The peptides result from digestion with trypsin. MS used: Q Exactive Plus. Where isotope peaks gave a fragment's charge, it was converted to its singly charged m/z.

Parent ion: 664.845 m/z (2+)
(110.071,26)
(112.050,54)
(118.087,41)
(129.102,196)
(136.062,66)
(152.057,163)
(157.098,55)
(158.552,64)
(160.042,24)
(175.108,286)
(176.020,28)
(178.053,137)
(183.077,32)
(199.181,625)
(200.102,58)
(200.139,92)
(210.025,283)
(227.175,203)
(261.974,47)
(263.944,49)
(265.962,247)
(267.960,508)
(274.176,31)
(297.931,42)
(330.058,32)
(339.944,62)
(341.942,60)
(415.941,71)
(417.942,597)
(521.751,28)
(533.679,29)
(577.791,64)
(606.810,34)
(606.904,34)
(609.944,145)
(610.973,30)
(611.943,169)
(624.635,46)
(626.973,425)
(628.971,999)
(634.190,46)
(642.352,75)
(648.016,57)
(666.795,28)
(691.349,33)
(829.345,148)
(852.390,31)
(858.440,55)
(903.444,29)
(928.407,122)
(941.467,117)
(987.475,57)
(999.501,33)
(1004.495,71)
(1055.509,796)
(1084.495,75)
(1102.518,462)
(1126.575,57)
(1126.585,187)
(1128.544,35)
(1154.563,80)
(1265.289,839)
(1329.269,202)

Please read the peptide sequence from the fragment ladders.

The neutral mass of the precursor (m/z 664.845, 2+) is 1327.675 Da.

y ions, from the C-terminus, starting at water plus a proton (19.018):
y1 118.087: +99.069 = V
y2 175.108: +57.021 = G
y3 274.176: +99.068 = V
y ion 858.440: +584.264 = unidentified residues
y ion 987.475: +129.035 = E
y ion 1102.518: +115.043 = D
What is left from the last y ion to MH+: 226.16 = possibly L/I + L/I

The b series goes from the N-terminus, and its starting value is a proton (1.007):
b2 227.175: +226.168 = possibly L/I + L/I
b ion 941.467: +714.292 = unidentified residues
b ion 1055.509: +114.042 = N
b ion 1154.563: +99.054 = V
Going from the last b ion to the whole peptide (MH+ minus water): 156.11 = a gap, perhaps R, or G + V

Between the cleavages of b 941.467 and y 858.440, by the precursor mass: 470.22 = unidentified residues

These singly charged ions give only part of the sequence: <226.168>DE<470.22>NVGV.

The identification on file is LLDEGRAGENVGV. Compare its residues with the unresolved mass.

Gap 226.168 -> LL (226.168)
Gap 470.22 -> GRAGE (470.224)
Calculated mass 1327.673 Da; observed 1327.675 Da.

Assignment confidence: 99%
Ions assigned:
- 118.087: y1
- 157.098: y2-H2O
- 175.108: y2
- 199.181: a2
- 227.175: b2
- 274.176: y3
- 577.791: b11++
- 858.440: y9
- 941.467: b9
- 987.475: y10
- 1055.509: b10
- 1084.495: y11-H2O
- 1102.518: y11
- 1126.585: a11
- 1154.563: b11